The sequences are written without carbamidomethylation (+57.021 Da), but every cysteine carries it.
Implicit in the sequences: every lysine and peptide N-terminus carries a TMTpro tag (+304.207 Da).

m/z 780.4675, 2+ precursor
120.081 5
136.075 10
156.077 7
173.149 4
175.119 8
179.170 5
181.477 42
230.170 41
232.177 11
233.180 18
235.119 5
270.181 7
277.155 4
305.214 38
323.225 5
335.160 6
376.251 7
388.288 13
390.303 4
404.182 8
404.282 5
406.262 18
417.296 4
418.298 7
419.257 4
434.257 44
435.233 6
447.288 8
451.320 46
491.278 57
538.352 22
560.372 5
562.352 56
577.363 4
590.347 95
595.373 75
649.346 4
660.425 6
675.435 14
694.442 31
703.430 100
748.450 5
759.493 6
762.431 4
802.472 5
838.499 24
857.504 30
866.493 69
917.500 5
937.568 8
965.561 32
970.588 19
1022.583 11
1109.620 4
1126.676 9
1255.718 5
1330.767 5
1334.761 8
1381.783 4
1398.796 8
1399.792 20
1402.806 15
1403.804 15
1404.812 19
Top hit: EGVLYVGSK (prob. 99%)
PTMs: only the fixed ones
Calculated mass: 1558.9216 Da
Error: -0.7 ppm
Intensity explained: 70%
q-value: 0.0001
Residues the ladder does not order: none
Explained peaks:
120.081 5 none
136.075 10 Imm-Y
156.077 7 none
173.149 4 none
175.119 8 none
179.170 5 none
181.477 42 none
230.170 41 none
232.177 11 none
233.180 18 none
235.119 5 none
270.181 7 internal-GVL
277.155 4 internal-LY
305.214 38 cleaved tag
323.225 5 none
335.160 6 none
376.251 7 none
388.288 13 none
390.303 4 none
404.182 8 none
404.282 5 none
406.262 18 a(1)
417.296 4 none
418.298 7 none
419.257 4 none
434.257 44 b(1)
435.233 6 none
447.288 8 none
451.320 46 y(1)
491.278 57 b(2)
538.352 22 y(2)
560.372 5 none
562.352 56 a(3)
577.363 4 y(3)-H2O
590.347 95 b(3)
595.373 75 y(3)
649.346 4 none
660.425 6 none
675.435 14 a(4)
694.442 31 y(4)
703.430 100 b(4)
748.450 5 none
759.493 6 none
762.431 4 none
802.472 5 none
838.499 24 a(5)
857.504 30 y(5)
866.493 69 b(5)
917.500 5 none
937.568 8 a(6)
965.561 32 b(6)
970.588 19 y(6)
1022.583 11 b(7)
1109.620 4 b(8)
1126.676 9 y(8)
1255.718 5 none
1330.767 5 none
1334.761 8 none
1381.783 4 none
1398.796 8 none
1399.792 20 none
1402.806 15 none
1403.804 15 none
1404.812 19 none

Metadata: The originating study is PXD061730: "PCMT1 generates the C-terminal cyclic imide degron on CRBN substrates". Species in the dataset: Homo sapiens and Mus musculus. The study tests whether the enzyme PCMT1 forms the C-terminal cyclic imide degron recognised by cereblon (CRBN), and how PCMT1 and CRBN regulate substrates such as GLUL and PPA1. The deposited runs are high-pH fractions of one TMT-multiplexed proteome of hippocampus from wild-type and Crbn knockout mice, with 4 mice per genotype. Sample conditions: run type: fraction series; material: hippocampus; tmt channels: wild type and Crbn knockout mice (4 each); fraction: 14. The proteins underwent trypsin digestion. Instrument: Orbitrap Eclipse, HCD.